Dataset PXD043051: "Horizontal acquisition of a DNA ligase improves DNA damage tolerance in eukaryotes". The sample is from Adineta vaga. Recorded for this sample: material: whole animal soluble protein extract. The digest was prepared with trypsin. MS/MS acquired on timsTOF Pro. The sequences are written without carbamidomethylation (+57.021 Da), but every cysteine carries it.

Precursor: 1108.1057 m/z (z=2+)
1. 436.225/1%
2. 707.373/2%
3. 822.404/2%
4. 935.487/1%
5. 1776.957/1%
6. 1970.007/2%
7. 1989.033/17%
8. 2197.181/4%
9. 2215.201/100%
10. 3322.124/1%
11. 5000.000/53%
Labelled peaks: 436.23 y(4) | 707.37 y(7) +TGI | 822.40 y(8) +D | 935.49 y(9) +I | 1776.96 y(17) | 1989.03 y(19) +PD | 2215.20 precursor
Top candidate: IIPDKANNSLTIIDTGIGMTK
Assignment confidence: high, 90%
Other possibilities: nothing close
Modifications: none
Monoisotopic mass: 2214.1930 Da
Backbone bonds with an ion: 6 of 20
Order taken from the database: P3-D4, K5-I12, T15-I17, G18-K21